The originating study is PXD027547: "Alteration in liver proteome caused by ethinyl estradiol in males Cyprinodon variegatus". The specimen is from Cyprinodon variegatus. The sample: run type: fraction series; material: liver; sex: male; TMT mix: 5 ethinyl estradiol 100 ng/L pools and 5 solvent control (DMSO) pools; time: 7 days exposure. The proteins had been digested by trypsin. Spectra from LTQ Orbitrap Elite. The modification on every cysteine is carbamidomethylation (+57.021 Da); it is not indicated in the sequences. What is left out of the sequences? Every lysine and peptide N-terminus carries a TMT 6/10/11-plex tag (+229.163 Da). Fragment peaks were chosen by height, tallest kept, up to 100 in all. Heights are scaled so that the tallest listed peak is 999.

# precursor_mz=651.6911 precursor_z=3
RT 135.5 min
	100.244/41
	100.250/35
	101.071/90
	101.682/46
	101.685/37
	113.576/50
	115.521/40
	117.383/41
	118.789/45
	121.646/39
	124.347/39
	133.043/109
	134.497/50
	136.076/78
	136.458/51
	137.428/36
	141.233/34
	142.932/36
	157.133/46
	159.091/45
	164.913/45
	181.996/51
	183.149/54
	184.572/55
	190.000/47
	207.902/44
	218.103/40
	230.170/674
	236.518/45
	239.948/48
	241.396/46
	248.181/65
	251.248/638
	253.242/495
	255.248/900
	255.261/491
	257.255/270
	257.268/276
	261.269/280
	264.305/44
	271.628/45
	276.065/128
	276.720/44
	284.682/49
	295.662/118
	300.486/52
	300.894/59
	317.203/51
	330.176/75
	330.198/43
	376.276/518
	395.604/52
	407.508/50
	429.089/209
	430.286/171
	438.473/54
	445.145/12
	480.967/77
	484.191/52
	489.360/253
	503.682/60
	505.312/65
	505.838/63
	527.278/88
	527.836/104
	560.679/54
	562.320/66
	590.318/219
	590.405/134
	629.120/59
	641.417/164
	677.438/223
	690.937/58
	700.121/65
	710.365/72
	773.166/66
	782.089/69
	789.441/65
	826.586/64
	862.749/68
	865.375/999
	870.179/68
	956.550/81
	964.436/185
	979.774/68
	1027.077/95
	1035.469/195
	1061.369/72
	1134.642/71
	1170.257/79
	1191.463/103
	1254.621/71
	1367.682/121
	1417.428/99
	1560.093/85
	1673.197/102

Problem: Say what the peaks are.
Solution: y1 at 376.276, y2 at 489.360, y3 at 590.405, y4 at 677.438, b1 at 317.203, b2 at 430.286, b3 at 590.318, b5 at 865.375, b6 at 964.436, b7 at 1035.469, a3 at 562.320, imm. Q at 101.071, imm. C(cam) at 133.043, whole tag at 230.170

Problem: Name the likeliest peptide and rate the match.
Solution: SLCCDVAQLSTLK [99%]

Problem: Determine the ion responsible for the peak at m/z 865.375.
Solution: At m/z 865.375: b5, corresponding to the first 5 residues (SLCCD), charge 1+.